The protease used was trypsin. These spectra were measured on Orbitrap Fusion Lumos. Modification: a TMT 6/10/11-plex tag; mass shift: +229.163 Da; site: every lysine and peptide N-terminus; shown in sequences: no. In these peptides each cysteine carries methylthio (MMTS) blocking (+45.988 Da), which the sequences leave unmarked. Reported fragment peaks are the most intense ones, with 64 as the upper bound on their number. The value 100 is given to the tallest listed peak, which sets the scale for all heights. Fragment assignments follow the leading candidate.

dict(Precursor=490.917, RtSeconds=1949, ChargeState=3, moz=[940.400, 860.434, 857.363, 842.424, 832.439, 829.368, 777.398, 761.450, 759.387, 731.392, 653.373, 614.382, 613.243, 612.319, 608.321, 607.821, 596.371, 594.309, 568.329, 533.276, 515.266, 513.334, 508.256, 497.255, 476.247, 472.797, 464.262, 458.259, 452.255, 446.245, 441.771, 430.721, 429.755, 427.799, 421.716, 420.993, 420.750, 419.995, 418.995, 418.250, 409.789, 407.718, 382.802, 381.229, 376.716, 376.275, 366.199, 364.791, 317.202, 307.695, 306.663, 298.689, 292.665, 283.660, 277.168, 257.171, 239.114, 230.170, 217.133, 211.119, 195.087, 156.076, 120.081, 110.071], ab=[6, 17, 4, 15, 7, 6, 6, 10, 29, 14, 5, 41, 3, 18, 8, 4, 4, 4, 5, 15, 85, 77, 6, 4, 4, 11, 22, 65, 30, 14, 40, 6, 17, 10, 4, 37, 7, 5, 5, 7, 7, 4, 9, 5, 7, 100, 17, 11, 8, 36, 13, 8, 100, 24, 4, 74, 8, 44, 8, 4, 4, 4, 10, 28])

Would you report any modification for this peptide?
Yes, it is modified: phosphorylation on S3.

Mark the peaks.
376.28 y1 +K
513.33 y2 +H
257.17 y2²⁺
614.38 y3 +T
307.70 y3²⁺
761.45 y4 +F
381.23 y4²⁺
429.76 y5²⁺ +P
317.20 b1 +S
446.25 b2 +E
613.24 b3 +S(+79.97)
857.36 b5 +PF
596.37 y3-H2O
298.69 y3-H2O²⁺
420.75 y5-H2O²⁺
464.26 y6-H3PO4²⁺
515.27 b3-H3PO4
612.32 b4-H3PO4
759.39 b5-H3PO4
860.43 b6-H3PO4
940.40 b6-H2O
418.25 a2
829.37 a5
458.26 p-H3PO4³⁺
211.12 internal TH-CO
239.11 internal TH
110.07 H immonium
120.08 F immonium
230.17 intact tag

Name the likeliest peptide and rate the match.
SES(+79.97)PFTHK
Conf.: 0.99
Also possible: n/a